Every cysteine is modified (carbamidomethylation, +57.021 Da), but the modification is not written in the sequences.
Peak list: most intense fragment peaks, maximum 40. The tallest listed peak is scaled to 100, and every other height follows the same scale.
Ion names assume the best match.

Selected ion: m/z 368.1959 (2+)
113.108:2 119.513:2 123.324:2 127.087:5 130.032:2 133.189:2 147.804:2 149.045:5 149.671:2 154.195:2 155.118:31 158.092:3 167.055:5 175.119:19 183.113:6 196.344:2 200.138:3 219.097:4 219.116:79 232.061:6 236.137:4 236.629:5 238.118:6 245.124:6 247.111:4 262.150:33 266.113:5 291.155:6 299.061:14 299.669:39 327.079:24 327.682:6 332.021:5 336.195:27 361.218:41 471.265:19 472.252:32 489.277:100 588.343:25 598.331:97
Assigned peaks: 158.092 -> y1-NH3 | 175.119 -> y1 | 183.113 -> b2-CH4SO | 219.116 -> a2 | 236.137 -> y4-H2O++ | 236.629 -> y4-NH3++ | 245.124 -> y2-NH3 | 247.111 -> b2 | 262.150 -> y2 | 336.195 -> p-CH4SO++ | 361.218 -> y3 | 471.265 -> y4-H2O | 472.252 -> y4-NH3 | 489.277 -> y4 | 588.343 -> y5
Likeliest peptide: M[Oxidation]VQVSR
ID confidence: 99%
Theoretical neutral mass: 734.3745 Da
Error: +3.7 ppm
Share of listed intensity explained: 59%
From protein: Galactoside-binding soluble lectin 13 (LGALS13, Q9UHV8)
Residues whose order the peaks leave open: none

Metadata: Organism of origin: Homo sapiens. Cleaved with trypsin. Fragmentation | HCD.